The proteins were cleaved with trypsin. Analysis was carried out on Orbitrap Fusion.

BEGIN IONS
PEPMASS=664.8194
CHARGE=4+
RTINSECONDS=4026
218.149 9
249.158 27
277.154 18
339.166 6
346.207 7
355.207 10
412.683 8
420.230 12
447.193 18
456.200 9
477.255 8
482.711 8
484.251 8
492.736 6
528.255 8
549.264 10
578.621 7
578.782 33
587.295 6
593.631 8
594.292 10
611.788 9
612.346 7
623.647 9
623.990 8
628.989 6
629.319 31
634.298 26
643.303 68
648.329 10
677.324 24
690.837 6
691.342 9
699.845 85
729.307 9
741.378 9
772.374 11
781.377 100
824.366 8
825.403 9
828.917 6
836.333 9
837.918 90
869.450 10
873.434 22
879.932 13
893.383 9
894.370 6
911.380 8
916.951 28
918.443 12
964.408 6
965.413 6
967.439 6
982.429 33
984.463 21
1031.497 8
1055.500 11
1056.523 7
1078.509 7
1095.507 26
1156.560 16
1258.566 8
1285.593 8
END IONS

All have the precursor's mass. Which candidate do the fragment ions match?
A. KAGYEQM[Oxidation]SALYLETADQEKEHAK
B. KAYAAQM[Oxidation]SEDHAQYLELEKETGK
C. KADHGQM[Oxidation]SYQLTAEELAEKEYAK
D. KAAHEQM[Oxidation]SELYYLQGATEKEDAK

Candidate A: KAGYEQM[Oxidation]SALYLETADQEKEHAK.

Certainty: very strong, 99%
What each peak is:
- y(13)(2+), 781.377
- y(14)(2+), 837.918
- y(12)(2+), 699.845
- y(11)(2+), 643.303
- y(10)(2+), 578.782
- b(9), 982.429
- y(16)(2+), 916.951
- LY-28 internal, 249.158
- y(11)-18(2+), 634.298
- b(10), 1095.507
- b(6), 677.324
- y(15)(2+), 873.434
- y(8), 984.463
- LY internal, 277.154
- b(8)-18(2+), 447.193
- y(10), 1156.560
- b(4), 420.230
- y(13)-18(2+), 772.374
- y(9), 1055.500
- y(3), 355.207
- y(7), 869.450
- b(5), 549.264
- b(8)(2+), 456.200
- b(8)-18, 893.383
- y(2), 218.149
- y(12)-17(2+), 691.342
- y(6), 741.378
- y(11), 1285.593
- b(9)-18(2+), 482.711
- y(9)(2+), 528.255
- b(7), 824.366
- b(11), 1258.566
- y(4), 484.251
- b(7)(2+), 412.683
- b(8), 911.380
- b(19)-17(2+), 1078.509
- y(5), 612.346
- b(9)-17, 965.413
- y(8)(2+), 492.736
- y(12)-18(2+), 690.837
- b(6)(2+), 339.166
- y(8)-17, 967.439
- b(9)-18, 964.408
- y(14)-18(2+), 828.917
- b(8)-17, 894.370